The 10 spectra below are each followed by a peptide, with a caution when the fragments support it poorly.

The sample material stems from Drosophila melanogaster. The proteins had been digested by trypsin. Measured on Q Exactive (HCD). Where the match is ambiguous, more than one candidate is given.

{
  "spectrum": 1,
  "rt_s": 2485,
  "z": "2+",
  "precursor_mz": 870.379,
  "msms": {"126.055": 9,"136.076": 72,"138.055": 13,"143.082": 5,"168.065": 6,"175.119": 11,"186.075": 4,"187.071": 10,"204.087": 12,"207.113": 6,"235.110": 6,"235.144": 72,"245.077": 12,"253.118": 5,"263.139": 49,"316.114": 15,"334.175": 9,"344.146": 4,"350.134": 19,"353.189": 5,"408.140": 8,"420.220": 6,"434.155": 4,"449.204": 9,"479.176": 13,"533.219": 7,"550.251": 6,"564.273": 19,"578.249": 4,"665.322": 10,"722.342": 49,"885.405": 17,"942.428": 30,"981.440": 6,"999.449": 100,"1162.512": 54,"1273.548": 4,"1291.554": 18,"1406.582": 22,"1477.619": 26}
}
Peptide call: VYADEYGGYGTGSGSTR
Conf.: 0.99
Peaks accounted for:
136.08 imm Y
175.12 y1
187.07 AD internal
235.14 a2
245.08 DE internal
263.14 b2
316.11 ADE internal
334.18 b3
350.13 YAD internal
408.14 DEY internal
420.22 y4
449.20 b4
479.18 YADE internal
550.25 a5
564.27 y6
578.25 b5
665.32 y7
722.34 y8
885.41 y9
942.43 y10
981.44 y11-18
999.45 y11
1162.51 y12
1273.55 y13-18
1291.55 y13
1406.58 y14
1477.62 y15

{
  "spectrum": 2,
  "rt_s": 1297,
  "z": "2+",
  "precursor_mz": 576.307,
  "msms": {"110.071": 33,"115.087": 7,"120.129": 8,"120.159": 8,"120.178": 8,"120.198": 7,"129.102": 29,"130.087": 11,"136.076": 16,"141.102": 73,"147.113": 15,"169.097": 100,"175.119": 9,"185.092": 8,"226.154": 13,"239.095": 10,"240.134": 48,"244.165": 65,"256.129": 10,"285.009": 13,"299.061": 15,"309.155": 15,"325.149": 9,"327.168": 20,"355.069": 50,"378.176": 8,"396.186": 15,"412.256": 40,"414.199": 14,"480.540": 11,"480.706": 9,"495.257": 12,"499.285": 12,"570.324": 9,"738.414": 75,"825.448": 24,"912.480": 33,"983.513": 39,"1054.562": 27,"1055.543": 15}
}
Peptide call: PAASSPAASPAPK
Conf.: 0.99
Peaks accounted for:
129.10 y1-18
130.09 y1-17
141.10 a2
147.11 y1
169.10 b2
185.09 SP internal
226.15 y2-18
240.13 b3
244.17 y2
256.13 SPA internal
309.16 b4-18
327.17 b4
396.19 b5-18
412.26 y4
414.20 b5
495.26 PAASPA internal
499.29 y5
570.32 y6
738.41 y8
825.45 y9
912.48 y10
983.51 y11
1054.56 y12

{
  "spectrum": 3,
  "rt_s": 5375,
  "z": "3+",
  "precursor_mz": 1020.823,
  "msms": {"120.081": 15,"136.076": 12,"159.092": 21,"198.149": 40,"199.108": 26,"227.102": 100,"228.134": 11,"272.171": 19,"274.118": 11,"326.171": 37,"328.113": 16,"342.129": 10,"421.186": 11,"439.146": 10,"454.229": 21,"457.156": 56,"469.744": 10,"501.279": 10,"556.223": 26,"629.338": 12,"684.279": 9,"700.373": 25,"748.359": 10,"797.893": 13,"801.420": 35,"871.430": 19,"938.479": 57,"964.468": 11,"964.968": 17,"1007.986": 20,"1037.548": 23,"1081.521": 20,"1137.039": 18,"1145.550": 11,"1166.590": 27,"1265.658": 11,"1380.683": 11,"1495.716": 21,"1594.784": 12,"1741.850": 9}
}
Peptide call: SKDDPEVQFSWFVDDVEVHTAQTQPR
Conf.: 0.90
Peaks accounted for:
120.08 imm F
159.09 imm W
199.11 b2-17
227.10 PE internal
228.13 VQ internal
272.17 y2
274.12 SW internal
326.17 PEV internal
328.11 DDP internal
342.13 DPE internal
421.19 FSW internal
454.23 PEVQ internal
457.16 DDPE internal
469.74 y8^2
501.28 y4
629.34 y5
700.37 y6
748.36 y13^2
797.89 y14^2
801.42 y7
871.43 y15^2
938.48 y8
964.47 y16^2
964.97 y16^2 M+1
1007.99 y17^2
1037.55 y9
1081.52 y18^2
1137.04 y19-17^2
1145.55 y19^2
1166.59 y10
1265.66 y11
1380.68 y12
1495.72 y13
1594.78 y14
1741.85 y15

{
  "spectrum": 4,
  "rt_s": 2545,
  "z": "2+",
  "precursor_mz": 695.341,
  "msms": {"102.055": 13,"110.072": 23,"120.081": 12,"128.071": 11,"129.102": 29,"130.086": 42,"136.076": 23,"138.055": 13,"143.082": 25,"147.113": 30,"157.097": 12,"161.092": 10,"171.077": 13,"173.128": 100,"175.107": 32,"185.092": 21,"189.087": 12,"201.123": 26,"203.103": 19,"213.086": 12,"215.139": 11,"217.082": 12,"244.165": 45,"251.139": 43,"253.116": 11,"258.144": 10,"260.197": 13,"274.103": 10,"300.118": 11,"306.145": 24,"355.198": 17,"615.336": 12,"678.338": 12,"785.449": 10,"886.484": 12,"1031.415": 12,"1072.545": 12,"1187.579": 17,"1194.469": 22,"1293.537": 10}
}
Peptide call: TTN[Deamidated]GETAVELEPK
Conf.: 0.99
Peaks accounted for:
102.06 imm E
129.10 y1-18
130.09 y1-17
147.11 y1
175.11 a2
185.09 b2-18
203.10 b2
244.17 y2
274.10 TN[Deamidated]G internal
300.12 b3-18
355.20 y3-18
615.34 y5
785.45 y7
886.48 y8
1072.55 y10
1187.58 y11

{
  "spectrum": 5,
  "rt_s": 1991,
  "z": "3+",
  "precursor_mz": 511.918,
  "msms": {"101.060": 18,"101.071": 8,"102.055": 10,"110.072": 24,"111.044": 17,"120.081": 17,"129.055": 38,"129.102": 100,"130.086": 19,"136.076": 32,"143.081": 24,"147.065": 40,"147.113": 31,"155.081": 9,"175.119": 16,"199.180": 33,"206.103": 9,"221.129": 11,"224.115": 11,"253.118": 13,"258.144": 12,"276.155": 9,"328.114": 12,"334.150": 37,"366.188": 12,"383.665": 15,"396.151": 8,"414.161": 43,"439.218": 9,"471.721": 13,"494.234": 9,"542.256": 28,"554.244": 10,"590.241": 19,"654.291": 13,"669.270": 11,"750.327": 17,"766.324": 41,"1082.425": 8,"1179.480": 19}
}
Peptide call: no confident match

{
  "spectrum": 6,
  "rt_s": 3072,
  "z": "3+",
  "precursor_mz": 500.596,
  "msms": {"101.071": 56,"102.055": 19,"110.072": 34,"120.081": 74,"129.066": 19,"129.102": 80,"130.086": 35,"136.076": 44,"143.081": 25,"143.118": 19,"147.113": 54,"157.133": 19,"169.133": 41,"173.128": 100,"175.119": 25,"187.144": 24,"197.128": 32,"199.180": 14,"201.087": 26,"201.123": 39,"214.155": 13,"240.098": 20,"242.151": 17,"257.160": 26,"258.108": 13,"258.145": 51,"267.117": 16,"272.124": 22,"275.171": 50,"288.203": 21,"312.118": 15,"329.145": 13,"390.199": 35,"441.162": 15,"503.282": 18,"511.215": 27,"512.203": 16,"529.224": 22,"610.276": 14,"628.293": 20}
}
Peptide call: QEAEAVLQQLN[Deamidated]QK
Conf.: 0.99
Peaks accounted for:
101.07 a1
102.06 imm E
129.10 y1-18
130.09 y1-17
147.11 y1
240.10 b2-18
257.16 y2-18
258.11 b2
258.15 y2-17
272.12 AEA internal
275.17 y2
312.12 b3-17
329.15 b3
390.20 y3
441.16 b4-17
503.28 y4
511.22 b5-18
512.20 b5-17
529.22 b5
628.29 b6

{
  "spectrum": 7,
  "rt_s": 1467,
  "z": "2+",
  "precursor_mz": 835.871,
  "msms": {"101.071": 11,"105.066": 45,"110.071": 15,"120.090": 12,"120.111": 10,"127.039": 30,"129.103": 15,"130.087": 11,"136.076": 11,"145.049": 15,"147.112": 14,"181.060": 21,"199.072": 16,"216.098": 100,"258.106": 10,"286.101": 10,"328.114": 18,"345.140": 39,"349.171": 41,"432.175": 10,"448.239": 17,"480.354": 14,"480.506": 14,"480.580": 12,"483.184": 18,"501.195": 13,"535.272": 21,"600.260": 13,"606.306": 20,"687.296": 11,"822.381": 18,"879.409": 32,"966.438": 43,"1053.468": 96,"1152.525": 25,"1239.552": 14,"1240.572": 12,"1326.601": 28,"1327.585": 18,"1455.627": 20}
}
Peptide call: SQESSVSSGSEASVSDK
Conf.: 0.99
Peaks accounted for:
101.07 imm Q
129.10 y1-18
130.09 y1-17
147.11 y1
199.07 b2-17
216.10 b2
258.11 QE internal
328.11 b3-17
345.14 b3
349.17 y3
432.18 b4
448.24 y4
501.20 b5-18
535.27 y5
600.26 b6-18
606.31 y6
687.30 b7-18
822.38 y8
879.41 y9
966.44 y10
1053.47 y11
1152.53 y12
1326.60 y14
1455.63 y15

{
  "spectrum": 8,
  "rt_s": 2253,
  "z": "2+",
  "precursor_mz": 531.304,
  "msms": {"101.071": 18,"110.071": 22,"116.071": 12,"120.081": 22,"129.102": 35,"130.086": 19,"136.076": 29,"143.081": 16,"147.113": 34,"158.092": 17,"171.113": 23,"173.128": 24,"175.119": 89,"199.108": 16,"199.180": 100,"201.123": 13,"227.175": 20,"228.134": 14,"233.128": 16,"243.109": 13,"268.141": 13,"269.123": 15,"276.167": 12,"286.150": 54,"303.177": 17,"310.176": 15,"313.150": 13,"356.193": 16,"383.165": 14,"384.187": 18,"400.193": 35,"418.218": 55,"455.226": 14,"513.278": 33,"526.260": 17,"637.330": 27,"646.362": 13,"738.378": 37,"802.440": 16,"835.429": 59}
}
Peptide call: IIPTNAAAYK
Conf.: 0.99
Peaks accounted for:
129.10 y1-18
130.09 y1-17
136.08 imm Y
147.11 y1
199.18 a2
227.18 b2
310.18 y2
313.15 PTN internal
384.19 PTNA internal
418.22 y8^2
455.23 PTNAA internal
526.26 PTNAAA internal
637.33 y6
738.38 y7
835.43 y8

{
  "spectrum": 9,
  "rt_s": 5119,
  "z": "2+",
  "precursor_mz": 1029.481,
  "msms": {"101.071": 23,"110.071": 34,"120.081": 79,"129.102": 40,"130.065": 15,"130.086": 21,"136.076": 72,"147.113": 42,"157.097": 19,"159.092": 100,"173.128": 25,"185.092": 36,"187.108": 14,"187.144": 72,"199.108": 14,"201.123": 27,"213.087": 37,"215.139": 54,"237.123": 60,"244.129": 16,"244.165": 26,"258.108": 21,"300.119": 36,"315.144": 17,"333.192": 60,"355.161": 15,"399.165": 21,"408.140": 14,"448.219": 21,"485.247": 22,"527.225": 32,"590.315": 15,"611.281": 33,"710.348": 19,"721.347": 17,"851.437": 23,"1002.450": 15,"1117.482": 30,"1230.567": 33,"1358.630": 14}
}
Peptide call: TLSPDWQIDYEVYDWK
Conf.: 0.99
Peaks accounted for:
101.07 imm Q
129.10 y1-18
130.09 y1-17
136.08 imm Y
147.11 y1
157.10 SP-28 internal
159.09 imm W
173.13 LS-28 internal
185.09 SP internal
187.14 a2
201.12 LS internal
213.09 PD internal
215.14 b2
300.12 SPD internal
315.14 WQ internal
333.19 y2
399.17 PDW internal
408.14 DYE internal
448.22 y3
527.23 PDWQ internal
611.28 y4
710.35 y5
1002.45 y7
1117.48 y8
1230.57 y9
1358.63 y10

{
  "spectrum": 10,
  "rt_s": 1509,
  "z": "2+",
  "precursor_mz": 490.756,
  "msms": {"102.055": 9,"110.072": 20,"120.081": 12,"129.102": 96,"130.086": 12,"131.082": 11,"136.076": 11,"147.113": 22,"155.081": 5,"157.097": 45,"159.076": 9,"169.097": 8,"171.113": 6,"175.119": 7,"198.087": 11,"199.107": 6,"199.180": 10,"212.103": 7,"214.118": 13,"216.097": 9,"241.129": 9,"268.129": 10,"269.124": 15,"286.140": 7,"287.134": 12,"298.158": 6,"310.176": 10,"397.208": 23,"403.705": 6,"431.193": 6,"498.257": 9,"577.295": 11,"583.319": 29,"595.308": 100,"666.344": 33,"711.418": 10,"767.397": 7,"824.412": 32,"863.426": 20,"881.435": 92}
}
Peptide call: none found